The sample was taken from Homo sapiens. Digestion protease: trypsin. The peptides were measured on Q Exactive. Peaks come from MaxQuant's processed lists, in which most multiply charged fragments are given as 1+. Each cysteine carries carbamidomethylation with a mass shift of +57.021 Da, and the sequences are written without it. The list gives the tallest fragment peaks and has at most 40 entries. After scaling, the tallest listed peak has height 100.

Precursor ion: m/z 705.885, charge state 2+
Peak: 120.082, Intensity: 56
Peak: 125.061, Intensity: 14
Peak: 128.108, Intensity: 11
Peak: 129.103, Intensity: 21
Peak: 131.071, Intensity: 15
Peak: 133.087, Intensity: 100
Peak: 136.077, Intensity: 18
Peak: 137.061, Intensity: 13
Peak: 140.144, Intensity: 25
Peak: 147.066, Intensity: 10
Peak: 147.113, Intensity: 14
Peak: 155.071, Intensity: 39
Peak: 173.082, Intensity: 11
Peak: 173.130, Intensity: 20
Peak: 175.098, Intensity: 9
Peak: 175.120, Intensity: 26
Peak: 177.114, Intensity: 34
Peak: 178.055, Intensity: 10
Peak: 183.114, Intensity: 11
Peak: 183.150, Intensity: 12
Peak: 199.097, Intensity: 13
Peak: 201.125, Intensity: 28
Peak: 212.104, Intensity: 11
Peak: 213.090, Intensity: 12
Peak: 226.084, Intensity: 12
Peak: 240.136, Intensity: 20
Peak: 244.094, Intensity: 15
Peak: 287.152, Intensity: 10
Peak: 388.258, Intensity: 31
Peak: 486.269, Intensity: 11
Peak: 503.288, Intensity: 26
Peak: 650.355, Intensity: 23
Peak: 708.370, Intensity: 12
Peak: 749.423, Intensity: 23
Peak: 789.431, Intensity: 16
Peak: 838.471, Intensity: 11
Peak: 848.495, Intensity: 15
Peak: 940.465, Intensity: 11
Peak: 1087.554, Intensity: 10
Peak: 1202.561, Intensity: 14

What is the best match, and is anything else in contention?
VTGASFVVFN[Deamidated]GALK (99%)

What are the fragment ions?
120.082 imm F, 129.103 y1-H2O, 147.113 y1, 173.130 a2, 183.114 b2-H2O, 201.125 b2, 240.136 b3-H2O, 244.094 N[Deamidated]GA internal, 388.258 y4, 503.288 y5, 650.355 y6, 749.423 y7, 848.495 y8

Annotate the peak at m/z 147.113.
You are looking at y1 at m/z 147.113, which corresponds to the last residue (K), charge 1+.

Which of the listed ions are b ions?
b2.

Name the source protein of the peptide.
Zinc finger FYVE domain-containing protein 16 (ZFYVE16, Q7Z3T8), residues 1315 to 1328.